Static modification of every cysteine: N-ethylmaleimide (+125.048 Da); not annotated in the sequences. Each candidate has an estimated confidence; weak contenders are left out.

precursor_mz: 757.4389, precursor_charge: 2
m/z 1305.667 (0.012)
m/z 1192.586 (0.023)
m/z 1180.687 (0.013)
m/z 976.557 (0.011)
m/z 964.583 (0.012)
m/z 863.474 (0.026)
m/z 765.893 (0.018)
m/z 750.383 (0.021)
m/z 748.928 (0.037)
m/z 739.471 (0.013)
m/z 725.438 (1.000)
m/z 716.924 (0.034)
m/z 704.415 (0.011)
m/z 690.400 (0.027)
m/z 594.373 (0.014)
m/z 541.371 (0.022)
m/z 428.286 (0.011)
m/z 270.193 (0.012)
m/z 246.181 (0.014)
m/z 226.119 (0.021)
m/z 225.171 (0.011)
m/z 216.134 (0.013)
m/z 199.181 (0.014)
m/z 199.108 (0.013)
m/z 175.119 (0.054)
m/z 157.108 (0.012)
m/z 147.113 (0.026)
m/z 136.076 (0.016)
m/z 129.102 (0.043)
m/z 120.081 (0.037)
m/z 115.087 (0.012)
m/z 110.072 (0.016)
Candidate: RIPNIPFQM[Oxidation]LLR
Confidence: 90%
Modified residues: oxidation on M9
Chemical formula: C69H116N20O16S
Precursor mass error: +2.2 ppm
Intensity explained: 73%
Bond coverage: 3 of 11
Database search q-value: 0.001
Neutral mass: 1512.863 Da
Peak identities:
immonium F 120.081
y1-H2O 157.108
y1 175.119
b2 270.193
b5 594.373
prec-CH4SO++ 725.438
prec-NH3++ 748.928
y10-CH4SO 1180.687

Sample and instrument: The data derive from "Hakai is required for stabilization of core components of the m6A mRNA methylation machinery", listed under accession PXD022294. Sample from Drosophila melanogaster. Experimental condition: strain: S2R+; material: cells; genotype: control knockdown (lacZ dsRNA). Digestion protease: trypsin. Mass spectrometer Q Exactive Plus, fragmentation HCD.